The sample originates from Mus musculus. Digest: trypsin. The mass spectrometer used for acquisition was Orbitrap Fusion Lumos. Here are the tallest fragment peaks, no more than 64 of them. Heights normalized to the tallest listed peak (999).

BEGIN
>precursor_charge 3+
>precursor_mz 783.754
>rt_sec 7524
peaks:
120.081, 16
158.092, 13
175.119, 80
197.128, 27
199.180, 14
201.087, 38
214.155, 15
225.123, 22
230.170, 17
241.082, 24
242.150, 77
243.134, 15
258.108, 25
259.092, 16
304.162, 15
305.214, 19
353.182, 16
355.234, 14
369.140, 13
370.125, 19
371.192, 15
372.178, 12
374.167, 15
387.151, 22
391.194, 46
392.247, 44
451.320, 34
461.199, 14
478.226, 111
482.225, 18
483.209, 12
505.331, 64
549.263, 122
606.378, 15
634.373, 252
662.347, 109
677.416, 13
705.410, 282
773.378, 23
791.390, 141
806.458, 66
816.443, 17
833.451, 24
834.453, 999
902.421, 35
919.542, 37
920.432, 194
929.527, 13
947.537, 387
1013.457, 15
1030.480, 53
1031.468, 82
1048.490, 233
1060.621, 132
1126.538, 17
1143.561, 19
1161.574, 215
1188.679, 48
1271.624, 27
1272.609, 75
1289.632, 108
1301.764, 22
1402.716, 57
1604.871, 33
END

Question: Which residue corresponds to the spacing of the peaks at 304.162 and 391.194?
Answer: gap=87.032; residue=serine (S); residue mass=87.032

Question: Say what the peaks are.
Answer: 158.092 y1-17 | 175.119 y1 | 201.087 internal EA | 214.155 internal LQ-28 | 225.123 internal LE-18 | 241.082 internal EE-18 | 242.150 internal LQ | 243.134 internal LE | 258.108 internal QE | 259.092 internal EE | 304.162 y2 | 305.214 cleaved tag | 353.182 internal LQE-18 | 355.234 internal ILQ | 369.140 internal QEE-18 | 371.192 internal LQE | 372.178 internal EEL | 374.167 y3-17 | 387.151 internal QEE | 391.194 y3 | 392.247 b1 | 461.199 y4-17 | 478.226 y4 | 505.331 b2 | 549.263 y5 | 606.378 a3 | 634.373 b3 | 662.347 y6 | 677.416 a4 | 705.410 b4 | 773.378 y7-18 | 791.390 y7 | 806.458 a5 | 816.443 b5-18 | 834.453 b5 | 902.421 y8-18 | 919.542 a6 | 920.432 y8 | 929.527 b6-18 | 947.537 b6 | 1030.480 y9-18 | 1031.468 y9-17 | 1048.490 y9 | 1060.621 b7 | 1143.561 y10-18 | 1161.574 y10 | 1188.679 b8 | 1271.624 y11-18 | 1272.609 y11-17 | 1289.632 y11 | 1301.764 b9 | 1402.716 y12

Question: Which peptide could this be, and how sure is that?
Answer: (tmtpro)-SLEAEILQLQEELASSER (99%)

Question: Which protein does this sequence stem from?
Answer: Myosin-10 (Myh10, Q61879), residues 1684 to 1701.

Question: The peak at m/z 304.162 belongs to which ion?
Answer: Peak at m/z 304.162, assigned y2: the last 2 residues (ER), charge 1+.

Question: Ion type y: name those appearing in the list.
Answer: y1, y2, y3, y4, y5, y6, y7, y8, y9, y10, y11 and y12.

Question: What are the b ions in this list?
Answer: b1, b2, b3, b4, b5, b6, b7, b8 and b9.